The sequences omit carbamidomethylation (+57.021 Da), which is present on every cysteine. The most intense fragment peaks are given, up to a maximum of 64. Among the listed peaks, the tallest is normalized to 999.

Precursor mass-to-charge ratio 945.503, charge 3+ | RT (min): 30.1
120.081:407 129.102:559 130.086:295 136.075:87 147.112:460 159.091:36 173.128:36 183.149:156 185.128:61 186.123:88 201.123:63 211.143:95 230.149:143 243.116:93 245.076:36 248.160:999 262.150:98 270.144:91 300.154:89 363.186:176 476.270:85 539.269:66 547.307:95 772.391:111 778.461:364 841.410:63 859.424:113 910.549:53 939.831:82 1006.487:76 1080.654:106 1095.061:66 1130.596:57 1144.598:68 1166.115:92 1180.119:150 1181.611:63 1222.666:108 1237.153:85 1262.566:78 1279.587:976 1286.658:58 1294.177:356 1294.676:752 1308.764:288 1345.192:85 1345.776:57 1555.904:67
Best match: NVRTATESFASDPILYRPVAVALDTK
Confidence: 0.90
PTMs: none
Calculated monoisotopic mass: 2833.4974 Da
Bonds covered: 12 of 25
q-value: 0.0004
Protein match: Pyruvate kinase (PKM, A0A3Q2I196)
Residues: 156-181
Species: Equus caballus
Fragment assignments: [(147.112, "y1"), (248.160, "y2"), (363.186, "y3"), (476.270, "y4"), (547.307, "y5"), (1345.776, "y12"), (1555.904, "y14"), (778.461, "y14 2+"), (772.391, "b7"), (859.424, "b8"), (1006.487, "b9"), (539.269, "b10 2+"), (1279.587, "b12"), (1095.061, "b20 2+"), (1144.598, "b21 2+"), (1180.119, "b22 2+"), (1294.177, "b24 2+"), (129.102, "y1-H2O"), (130.086, "y1-NH3"), (230.149, "y2-H2O"), (841.410, "b8-H2O"), (1262.566, "b12-NH3"), (186.123, "a2"), (939.831, "precursor-NH3 3+"), (183.149, "int. PI-CO"), (185.128, "int. AL"), (211.143, "int. PI"), (300.154, "int. ALD"), (120.081, "F immonium"), (136.075, "Y immonium"), (1294.676, "b24 2+ isotope")]

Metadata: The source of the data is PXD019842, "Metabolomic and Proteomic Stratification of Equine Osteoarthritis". The sample under study is from Equus caballus. The sample: material: synovial fluid; extract: ProteoMiner depleted. Digest: trypsin. Instrument = Q Exactive.